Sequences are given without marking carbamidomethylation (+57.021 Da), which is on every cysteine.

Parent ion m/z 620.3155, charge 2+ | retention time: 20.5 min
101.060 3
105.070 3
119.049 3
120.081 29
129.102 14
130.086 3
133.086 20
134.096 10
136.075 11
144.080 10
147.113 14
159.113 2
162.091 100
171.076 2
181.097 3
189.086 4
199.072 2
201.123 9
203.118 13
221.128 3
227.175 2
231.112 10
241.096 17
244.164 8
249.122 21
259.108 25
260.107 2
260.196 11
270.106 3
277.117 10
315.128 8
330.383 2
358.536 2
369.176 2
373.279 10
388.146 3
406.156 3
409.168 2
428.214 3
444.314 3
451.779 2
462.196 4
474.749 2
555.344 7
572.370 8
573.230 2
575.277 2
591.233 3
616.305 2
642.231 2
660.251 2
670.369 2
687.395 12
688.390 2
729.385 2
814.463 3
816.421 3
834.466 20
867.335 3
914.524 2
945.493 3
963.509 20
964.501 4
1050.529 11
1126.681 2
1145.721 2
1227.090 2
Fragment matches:
  120.081 imm(F)
  129.102 y_1-H2O
  130.086 y_1-NH3
  147.113 y_1
  162.091 a_1
  227.175 int. LL
  249.122 a_2
  259.108 b_2-H2O
  260.196 y_2
  277.117 b_2
  315.128 int. DQA
  373.279 y_3
  388.146 b_3-H2O
  406.156 b_3
  428.214 int. DQAL
  444.314 y_4
  462.196 int. FDQA
  555.344 y_5-NH3
  572.370 y_5
  670.369 y_6-NH3
  687.395 y_6
  834.466 y_7
  867.335 b_7
  945.493 y_8-H2O
  963.509 y_8
  1050.529 y_9
What it could be:
1. (+42.01)-FSEFDQALLK [0.85]
2. other [0.15]
Elemental formula: C58H86N12O18 | Mass error: -1.5 ppm | Intensity explained: 66% | Organism: Dictyostelium discoideum | Stretches of unproven order: none

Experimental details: Species in the dataset: Dictyostelium discoideum and Salmonella enterica subsp. enterica serovar Typhimurium str. 14028S. Recorded for this sample: fraction: gel slice 7. Proteins were cut into peptides with trypsin. Mass spectrometer: Q Exactive. Fragmentation method: HCD.